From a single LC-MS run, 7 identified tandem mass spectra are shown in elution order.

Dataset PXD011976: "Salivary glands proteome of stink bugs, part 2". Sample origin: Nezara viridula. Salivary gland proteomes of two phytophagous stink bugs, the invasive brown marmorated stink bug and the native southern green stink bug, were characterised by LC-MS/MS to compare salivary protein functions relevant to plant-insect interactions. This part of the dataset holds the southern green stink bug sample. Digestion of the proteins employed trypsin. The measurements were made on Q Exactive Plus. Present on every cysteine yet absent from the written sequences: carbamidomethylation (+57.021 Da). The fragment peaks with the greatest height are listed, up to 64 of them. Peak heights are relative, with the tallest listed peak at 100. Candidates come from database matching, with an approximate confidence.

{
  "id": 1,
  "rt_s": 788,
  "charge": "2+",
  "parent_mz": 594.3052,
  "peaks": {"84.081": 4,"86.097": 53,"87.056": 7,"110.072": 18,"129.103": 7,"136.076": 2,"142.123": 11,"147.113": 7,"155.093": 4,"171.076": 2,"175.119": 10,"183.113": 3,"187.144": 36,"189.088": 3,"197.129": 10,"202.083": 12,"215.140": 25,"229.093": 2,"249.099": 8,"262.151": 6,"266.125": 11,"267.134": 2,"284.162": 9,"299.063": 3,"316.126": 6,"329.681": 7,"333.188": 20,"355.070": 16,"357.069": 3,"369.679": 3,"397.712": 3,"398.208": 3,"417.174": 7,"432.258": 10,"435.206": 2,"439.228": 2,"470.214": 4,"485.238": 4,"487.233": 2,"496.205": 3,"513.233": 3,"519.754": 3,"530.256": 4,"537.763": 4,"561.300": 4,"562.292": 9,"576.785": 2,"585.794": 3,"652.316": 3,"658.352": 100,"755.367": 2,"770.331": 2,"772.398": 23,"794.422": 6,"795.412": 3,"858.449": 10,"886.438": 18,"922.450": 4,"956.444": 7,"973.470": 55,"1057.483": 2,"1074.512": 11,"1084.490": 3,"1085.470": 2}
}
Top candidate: ITSNNPEVASR
Estimated probability: 99%
PTMs: none; Chemical formula: C48H82N16O19; Calculated mass: 1186.5942 Da; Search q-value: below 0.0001; From protein: Talin-2 (NEZAVI_LOCUS10884, A0A9P0MTF9); Species: Nezara viridula; Stretches of unproven order: none
Fragment ions: 86.097 is immonium L/I | 87.056 is immonium N | 171.076 is internal-TS-18 | 175.119 is y1 | 187.144 is a2 | 189.088 is internal-TS | 197.129 is b2-18 | 202.083 is internal-SN | 215.140 is b2 | 229.093 is internal-NN | 262.151 is y2 | 284.162 is b3-18 | 316.126 is internal-SNN | 329.681 is y6(2+) | 333.188 is y3 | 398.208 is b4-18 | 417.174 is internal-TSNN | 432.258 is y4 | 435.206 is y8-17(2+) | 487.233 is y9(2+) | 513.233 is b5-17 | 530.256 is b5 | 537.763 is y10(2+) | 561.300 is y5 | 585.794 is precursor-17(2+) | 658.352 is y6 | 755.367 is y7-17 | 772.398 is y7 | 886.438 is y8 | 956.444 is y9-17 | 973.470 is y9 | 1057.483 is y10-17 | 1074.512 is y10

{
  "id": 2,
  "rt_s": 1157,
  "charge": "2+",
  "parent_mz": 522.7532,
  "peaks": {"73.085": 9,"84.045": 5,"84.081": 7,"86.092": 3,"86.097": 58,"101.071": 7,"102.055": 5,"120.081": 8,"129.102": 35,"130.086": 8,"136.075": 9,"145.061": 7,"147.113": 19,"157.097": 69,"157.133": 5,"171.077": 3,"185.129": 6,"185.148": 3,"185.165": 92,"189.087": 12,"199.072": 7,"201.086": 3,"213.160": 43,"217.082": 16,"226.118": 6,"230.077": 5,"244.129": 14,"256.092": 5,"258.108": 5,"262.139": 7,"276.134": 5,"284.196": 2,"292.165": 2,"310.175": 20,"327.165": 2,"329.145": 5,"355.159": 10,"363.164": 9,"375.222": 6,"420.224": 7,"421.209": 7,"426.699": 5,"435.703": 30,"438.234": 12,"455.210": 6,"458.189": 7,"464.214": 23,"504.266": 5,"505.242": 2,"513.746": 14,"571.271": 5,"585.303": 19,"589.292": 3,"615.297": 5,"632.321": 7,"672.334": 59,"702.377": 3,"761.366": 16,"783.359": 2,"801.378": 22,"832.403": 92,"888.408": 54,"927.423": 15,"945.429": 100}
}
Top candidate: VGSESFQYK
Estimated probability: 99%
PTMs: none; Chemical formula: C47H69N11O16; Calculated mass: 1043.4924 Da; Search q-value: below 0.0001; From protein: Family 31 glucosidase KIAA1161 (NEZAVI_LOCUS15008, A0A9P0HS96); Species: Nezara viridula; Stretches of unproven order: none
Fragment ions: 84.045 is immonium E-18 | 84.081 is immonium K-17 | 101.071 is immonium Q | 102.055 is immonium E | 120.081 is immonium F | 129.102 is a2 | 130.086 is y1-17 | 136.075 is immonium Y | 145.061 is internal-GS | 147.113 is y1 | 157.097 is b2 | 189.087 is internal-SE-28 | 199.072 is internal-SE-18 | 217.082 is internal-SE | 226.118 is b3-18 | 244.129 is b3 | 276.134 is internal-FQ | 292.165 is y2-18 | 310.175 is y2 | 355.159 is b4-18 | 363.164 is internal-SFQ | 420.224 is y3-18 | 421.209 is y3-17 | 435.703 is y7-18(2+) | 438.234 is y3 | 464.214 is y8-18(2+) | 513.746 is precursor-18(2+) | 585.303 is y4 | 672.334 is y5 | 783.359 is y6-18 | 801.378 is y6 | 888.408 is y7 | 927.423 is y8-18 | 945.429 is y8
Likely interfering peptide: VLAEQELDK, 2+, precursor 522.78. Ions: 213.160 is b2 | 262.139 is y2 | 284.196 is b3 | 375.222 is y3 | 504.266 is y4 | 632.321 is y5 | 761.366 is y6 | 832.403 is y7

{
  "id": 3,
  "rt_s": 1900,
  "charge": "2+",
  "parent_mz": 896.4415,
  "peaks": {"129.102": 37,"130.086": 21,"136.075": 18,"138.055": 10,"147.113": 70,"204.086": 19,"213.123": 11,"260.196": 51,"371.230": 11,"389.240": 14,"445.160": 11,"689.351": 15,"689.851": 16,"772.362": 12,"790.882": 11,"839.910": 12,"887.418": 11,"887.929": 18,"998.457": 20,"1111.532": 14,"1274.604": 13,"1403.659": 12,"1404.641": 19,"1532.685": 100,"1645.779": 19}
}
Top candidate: [+42.0106]-AVSDSNRPELYEEIK
Estimated probability: 99%
PTMs: acetylation on the N-terminus; Chemical formula: C77H122N20O29; Calculated mass: 1790.8687 Da; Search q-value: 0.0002; From protein: Vacuolar protein sorting-associated protein 28 homolog (NEZAVI_LOCUS13328, A0A9P0HNN1); Species: Nezara viridula; Stretches of unproven order: S3-D4, S5-R7, P8-E9
Fragment ions: 129.102 is y1-18 | 130.086 is y1-17 | 136.075 is immonium Y | 147.113 is y1 | 213.123 is b2 | 260.196 is y2 | 371.230 is y3-18 | 389.240 is y3 | 689.351 is y11(2+) | 689.851 is y11(2+) 13C | 772.362 is b7 | 839.910 is y14(2+) | 887.929 is precursor-17(2+) | 998.457 is b9 | 1111.532 is b10 | 1274.604 is b11 | 1403.659 is b12 | 1532.685 is b13 | 1645.779 is b14

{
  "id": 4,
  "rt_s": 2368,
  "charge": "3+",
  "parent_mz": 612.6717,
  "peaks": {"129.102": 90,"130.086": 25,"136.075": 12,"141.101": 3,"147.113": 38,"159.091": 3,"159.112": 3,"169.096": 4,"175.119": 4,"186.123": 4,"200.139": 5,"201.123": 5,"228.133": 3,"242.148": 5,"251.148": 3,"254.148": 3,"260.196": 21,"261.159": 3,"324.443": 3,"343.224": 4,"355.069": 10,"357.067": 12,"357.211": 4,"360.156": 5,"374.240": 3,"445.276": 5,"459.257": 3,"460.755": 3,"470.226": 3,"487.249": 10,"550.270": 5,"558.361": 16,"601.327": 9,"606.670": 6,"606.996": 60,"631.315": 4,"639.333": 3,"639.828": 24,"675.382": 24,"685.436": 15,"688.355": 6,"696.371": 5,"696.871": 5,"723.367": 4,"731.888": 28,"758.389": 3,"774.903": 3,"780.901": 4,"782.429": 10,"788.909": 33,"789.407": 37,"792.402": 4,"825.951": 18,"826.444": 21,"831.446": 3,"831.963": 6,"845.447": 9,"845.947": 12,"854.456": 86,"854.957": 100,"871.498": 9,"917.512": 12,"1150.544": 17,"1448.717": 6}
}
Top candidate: KGSVDYIRPFDIANLK
Estimated probability: 99%
PTMs: none; Chemical formula: C84H134N22O24; Calculated mass: 1834.9941 Da; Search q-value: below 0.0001; From protein: Proteasome subunit beta (NEZAVI_LOCUS250, A0A9P0E785); Species: Nezara viridula; Stretches of unproven order: V4-D5, Y6-R8, P9-D11
Fragment ions: 129.102 is y1-18 | 130.086 is y1-17 | 136.075 is immonium Y | 147.113 is y1 | 169.096 is b2-17 | 186.123 is b2 | 200.139 is internal-NL-28 | 228.133 is internal-NL | 260.196 is y2 | 357.211 is y3-17 | 360.156 is internal-PFD | 374.240 is y3 | 445.276 is y4 | 459.257 is y8(2+) | 470.226 is b5-17 | 487.249 is b5 | 558.361 is y5 | 606.670 is precursor-18(3+) | 606.996 is precursor-17(3+) | 631.315 is b11-17(2+) | 639.828 is b11(2+) | 675.382 is y11(2+) | 696.371 is b12(2+) | 696.871 is b12(2+) 13C | 723.367 is b13-17(2+) | 731.888 is b13(2+) | 782.429 is y13(2+) | 788.909 is b14(2+) | 789.407 is b14(2+) 13C | 825.951 is y14(2+) | 845.447 is b15(2+) | 845.947 is y15-17(2+) | 854.456 is y15(2+) | 854.957 is y15(2+) 13C | 917.512 is y8

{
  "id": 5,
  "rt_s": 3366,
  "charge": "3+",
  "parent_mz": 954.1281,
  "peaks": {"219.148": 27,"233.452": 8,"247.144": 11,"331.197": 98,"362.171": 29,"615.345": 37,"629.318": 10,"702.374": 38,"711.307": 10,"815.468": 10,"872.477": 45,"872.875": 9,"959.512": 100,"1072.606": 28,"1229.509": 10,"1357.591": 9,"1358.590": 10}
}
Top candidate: FVDPSMDHWIEGTSWLSGLSGQVPSK
Estimated probability: 90%
PTMs: none; Chemical formula: C129H190N32O40S; Calculated mass: 2859.3538 Da; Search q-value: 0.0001; From protein: Protein UBASH3A homolog (NEZAVI_LOCUS4061, A0A9P0E9N3); Species: Nezara viridula; Stretches of unproven order: F1-V2, P4-E11, G12-W15, G21-V23, P24-K26
Fragment ions: 219.148 is a2 | 247.144 is b2 | 331.197 is y3 | 362.171 is b3 | 615.345 is y6 | 702.374 is y7 | 815.468 is y8 | 872.477 is y9 | 959.512 is y10 | 1072.606 is y11 | 1357.591 is b11 | 1358.590 is b11 13C

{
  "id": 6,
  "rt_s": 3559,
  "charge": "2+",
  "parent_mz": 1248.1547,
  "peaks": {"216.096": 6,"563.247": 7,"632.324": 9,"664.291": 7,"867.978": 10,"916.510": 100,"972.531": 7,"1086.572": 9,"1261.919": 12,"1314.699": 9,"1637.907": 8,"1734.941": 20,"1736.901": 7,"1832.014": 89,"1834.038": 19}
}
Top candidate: TNFEATPPPILIDNGLAVLENEK
Estimated probability: 90%
PTMs: none; Chemical formula: C112H179N27O37; Calculated mass: 2494.2955 Da; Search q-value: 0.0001; From protein: Chloride intracellular channel (NEZAVI_LOCUS15233, A0A9P0HUD2); Species: Nezara viridula; Stretches of unproven order: T1-N2, F3-A5, P9-L11, I12-D13, G15-V18, L19-K23
Fragment ions: 216.096 is b2 | 563.247 is b5 | 632.324 is y5 | 664.291 is b6 | 867.978 is y16(2+) | 916.510 is y17(2+) | 972.531 is y9 | 1086.572 is y10 | 1314.699 is y12 | 1637.907 is y15 | 1734.941 is y16 | 1832.014 is y17

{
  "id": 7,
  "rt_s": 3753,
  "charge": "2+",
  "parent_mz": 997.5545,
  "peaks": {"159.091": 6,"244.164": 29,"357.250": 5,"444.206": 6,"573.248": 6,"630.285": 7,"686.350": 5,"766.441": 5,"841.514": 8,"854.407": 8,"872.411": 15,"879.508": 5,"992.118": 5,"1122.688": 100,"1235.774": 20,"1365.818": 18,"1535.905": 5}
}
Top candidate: WSGEGLELPIAGLNSILPK
Estimated probability: 90%
PTMs: none; Chemical formula: C92H148N22O27; Calculated mass: 1993.0884 Da; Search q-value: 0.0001; From protein: Kinesin-like protein KIF13A (NEZAVI_LOCUS15432, A0A9P0HU74); Species: Nezara viridula; Stretches of unproven order: W1-L6, P9-A11, G12-I16, P18-K19
Fragment ions: 159.091 is immonium W | 244.164 is y2 | 357.250 is y3 | 630.285 is b6 | 841.514 is y8 | 854.407 is b8-18 | 872.411 is b8 | 1122.688 is y11 | 1235.774 is y12